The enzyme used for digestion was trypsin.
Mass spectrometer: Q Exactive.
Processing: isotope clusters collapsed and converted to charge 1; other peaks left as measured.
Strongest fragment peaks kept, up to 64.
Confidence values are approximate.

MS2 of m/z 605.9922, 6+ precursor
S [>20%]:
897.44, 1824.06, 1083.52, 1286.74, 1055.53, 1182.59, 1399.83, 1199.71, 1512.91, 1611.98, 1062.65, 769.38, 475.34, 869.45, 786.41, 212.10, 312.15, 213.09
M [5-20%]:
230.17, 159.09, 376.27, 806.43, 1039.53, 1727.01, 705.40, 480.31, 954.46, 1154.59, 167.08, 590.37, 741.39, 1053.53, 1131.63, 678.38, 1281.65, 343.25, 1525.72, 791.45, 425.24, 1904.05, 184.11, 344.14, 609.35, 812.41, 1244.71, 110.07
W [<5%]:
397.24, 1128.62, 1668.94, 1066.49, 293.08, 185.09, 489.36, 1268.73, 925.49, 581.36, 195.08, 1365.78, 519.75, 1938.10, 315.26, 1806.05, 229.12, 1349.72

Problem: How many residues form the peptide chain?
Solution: A total of 25 residues.

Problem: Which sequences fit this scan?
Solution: {"(tmt)-IHEC(cam)QWVVEDAPNPDVLLSHK(tmt)DDVK(tmt)": 0.99}

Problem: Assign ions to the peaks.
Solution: 376.27 y1 | 475.34 y2 | 590.37 y3 | 705.40 y4 | 1062.65 y5 | 1199.71 y6 | 1286.74 y7 | 1399.83 y8 | 1512.91 y9 | 1611.98 y10 | 1727.01 y11 | 1824.06 y12 | 1938.10 y13 | 343.25 b1 | 480.31 b2 | 609.35 b3 | 769.38 b4 | 897.44 b5 | 1083.52 b6 | 1182.59 b7 | 1281.65 b8 | 1525.72 b10 | 1268.73 y7-H2O | 1806.05 y12-H2O | 1066.49 b6-NH3 | 315.26 a1 | 581.36 a3 | 741.39 a4 | 869.45 a5 | 1055.53 a6 | 1154.59 a7 | 184.11 internal PN-CO | 185.09 internal PD-CO | 212.10 internal PN | 213.09 internal PD | 229.12 internal VE | 312.15 internal PDV | 344.14 internal VED | 425.24 internal PDVL | 110.07 imm. H | 159.09 imm. W | 230.17 intact tag